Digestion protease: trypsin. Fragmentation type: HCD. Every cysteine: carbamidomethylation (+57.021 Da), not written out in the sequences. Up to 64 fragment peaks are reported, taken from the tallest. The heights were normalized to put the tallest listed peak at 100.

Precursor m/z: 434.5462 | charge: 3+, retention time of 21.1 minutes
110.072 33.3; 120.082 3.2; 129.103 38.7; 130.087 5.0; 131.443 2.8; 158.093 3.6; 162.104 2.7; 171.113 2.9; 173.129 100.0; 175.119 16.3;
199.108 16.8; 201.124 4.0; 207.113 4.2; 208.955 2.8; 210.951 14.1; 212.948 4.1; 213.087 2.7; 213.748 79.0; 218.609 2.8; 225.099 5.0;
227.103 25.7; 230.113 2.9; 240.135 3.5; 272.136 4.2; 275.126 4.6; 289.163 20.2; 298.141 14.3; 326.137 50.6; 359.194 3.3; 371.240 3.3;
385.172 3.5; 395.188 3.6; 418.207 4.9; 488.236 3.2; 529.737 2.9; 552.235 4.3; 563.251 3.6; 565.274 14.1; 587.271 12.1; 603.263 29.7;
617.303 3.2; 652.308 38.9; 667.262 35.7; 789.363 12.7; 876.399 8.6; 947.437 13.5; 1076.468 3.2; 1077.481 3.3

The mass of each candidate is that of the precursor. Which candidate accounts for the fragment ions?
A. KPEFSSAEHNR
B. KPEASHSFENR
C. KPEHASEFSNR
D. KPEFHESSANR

Choice B (KPEASHSFENR). In terms of matched b and y ions, the counts are 6 for A, 10 for B, 6 for C and 5 for D.

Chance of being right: 99%
Ion assignments:
175.119	y1 +R
289.163	y2 +N
418.207	y3 +E
565.274	y4 +F
652.308	y5 +S
789.363	y6 +H
395.188	y6++
876.399	y7 +S
947.437	y8 +A
587.271	y10++ +PE
158.093	y1-NH3
272.136	y2-NH3
529.737	y9-H2O++
298.141	internal PEA
385.172	internal PEAS
110.072	immonium H
120.082	immonium F